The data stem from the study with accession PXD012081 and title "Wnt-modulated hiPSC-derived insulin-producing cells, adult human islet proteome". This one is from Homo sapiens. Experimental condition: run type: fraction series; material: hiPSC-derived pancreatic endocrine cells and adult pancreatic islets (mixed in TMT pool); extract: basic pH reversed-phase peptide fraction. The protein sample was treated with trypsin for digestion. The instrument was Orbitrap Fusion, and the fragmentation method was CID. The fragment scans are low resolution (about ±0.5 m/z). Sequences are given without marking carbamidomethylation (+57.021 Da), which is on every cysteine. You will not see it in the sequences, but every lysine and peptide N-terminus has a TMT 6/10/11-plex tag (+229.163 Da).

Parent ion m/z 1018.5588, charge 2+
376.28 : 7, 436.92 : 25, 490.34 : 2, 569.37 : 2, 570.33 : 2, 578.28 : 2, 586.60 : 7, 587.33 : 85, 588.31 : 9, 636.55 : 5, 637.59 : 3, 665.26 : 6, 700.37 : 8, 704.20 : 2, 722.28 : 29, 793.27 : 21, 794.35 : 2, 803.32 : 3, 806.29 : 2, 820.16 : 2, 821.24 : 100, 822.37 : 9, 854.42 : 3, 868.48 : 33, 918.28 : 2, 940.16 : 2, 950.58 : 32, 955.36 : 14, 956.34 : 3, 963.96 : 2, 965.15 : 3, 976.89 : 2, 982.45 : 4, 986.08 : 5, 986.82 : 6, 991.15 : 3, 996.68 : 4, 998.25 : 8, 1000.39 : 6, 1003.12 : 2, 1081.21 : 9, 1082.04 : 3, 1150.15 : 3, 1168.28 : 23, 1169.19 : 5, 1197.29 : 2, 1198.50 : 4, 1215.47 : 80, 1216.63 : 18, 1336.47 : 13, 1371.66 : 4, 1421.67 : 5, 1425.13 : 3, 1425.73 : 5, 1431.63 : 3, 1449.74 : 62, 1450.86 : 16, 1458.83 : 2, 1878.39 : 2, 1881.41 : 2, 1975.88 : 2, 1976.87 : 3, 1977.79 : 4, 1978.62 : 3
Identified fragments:
490.34 → y2
587.33 → y3
700.37 → y4
868.48 → y6
955.36 → y7
1215.47 → y9
1371.66 → y11
1458.83 → y12
578.28 → b4
665.26 → b5
722.28 → b6
821.24 → b7
918.28 → b8
1081.21 → b9
1168.28 → b10
1336.47 → b12
1449.74 → b13
569.37 → y3-H2O
570.33 → y3-NH3
1198.50 → y9-NH3
704.20 → b6-H2O
803.32 → b7-H2O
1431.63 → b13-H2O
793.27 → a7
1421.67 → a13
588.31 → y3 iso1
822.37 → b7 iso1
956.34 → y7 iso1
1082.04 → b9 iso1
1169.19 → b10 iso1
1216.63 → y9 iso1
1450.86 → b13 iso1
Peptide matches:
1. SSSSSGVPYSPAIPNK | 0.99
Modifications: only the fixed ones; Chemical formula: C84[13C]8H148N20[15N]2O29; Theoretical neutral mass: 2035.0992 Da; Error: +1.9 ppm; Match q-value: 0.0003; From protein: Exocyst complex component 7 (EXOC7, Q9UPT5); Residues: 241-256; Taxon: Homo sapiens; Measured neutral mass: 2035.103 Da; Order not shown by the fragments: S1-S4, P11-A12, N15-K16